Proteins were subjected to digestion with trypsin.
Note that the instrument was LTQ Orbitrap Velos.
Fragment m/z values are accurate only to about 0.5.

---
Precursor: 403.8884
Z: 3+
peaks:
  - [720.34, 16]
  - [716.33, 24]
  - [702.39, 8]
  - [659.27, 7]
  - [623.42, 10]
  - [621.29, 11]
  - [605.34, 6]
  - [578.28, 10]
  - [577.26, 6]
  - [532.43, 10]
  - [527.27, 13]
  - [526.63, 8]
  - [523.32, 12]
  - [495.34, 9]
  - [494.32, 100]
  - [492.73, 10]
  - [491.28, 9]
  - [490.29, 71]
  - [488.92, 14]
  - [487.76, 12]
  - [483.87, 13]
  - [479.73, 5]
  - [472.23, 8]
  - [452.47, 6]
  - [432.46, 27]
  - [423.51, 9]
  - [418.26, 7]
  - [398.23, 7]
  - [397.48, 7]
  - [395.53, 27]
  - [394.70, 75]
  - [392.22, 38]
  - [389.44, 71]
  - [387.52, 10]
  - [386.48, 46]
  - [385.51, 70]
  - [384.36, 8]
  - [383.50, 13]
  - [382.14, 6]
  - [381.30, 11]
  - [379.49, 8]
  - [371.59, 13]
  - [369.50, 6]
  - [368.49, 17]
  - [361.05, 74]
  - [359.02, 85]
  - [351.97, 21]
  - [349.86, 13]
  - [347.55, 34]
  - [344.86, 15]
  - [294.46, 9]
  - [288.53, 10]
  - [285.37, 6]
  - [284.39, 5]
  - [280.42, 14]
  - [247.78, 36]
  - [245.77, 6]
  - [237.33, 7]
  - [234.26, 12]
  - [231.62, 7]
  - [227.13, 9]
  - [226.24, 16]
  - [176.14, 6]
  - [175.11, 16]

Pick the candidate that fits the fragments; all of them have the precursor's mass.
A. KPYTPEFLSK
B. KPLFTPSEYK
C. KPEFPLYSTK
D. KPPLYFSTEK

A
The counts of b and y ions that match are 18 for A, 7 for B, 4 for C and 4 for D.

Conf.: 99%
Peak assignments:
234.26	y2
494.32	y4
247.78	y4++
623.42	y5
720.34	y6
492.73	y8++
226.24	b2
389.44	b3
490.29	b4
245.77	b4++
294.46	b5++
716.33	b6
359.02	b6++
432.46	b7++
488.92	b8++
472.23	b4-H2O
349.86	b6-H2O++
361.05	y6++ or a3
532.43	b9++ or y9-H2O++
491.28	b4 M+1
495.34	y4 M+1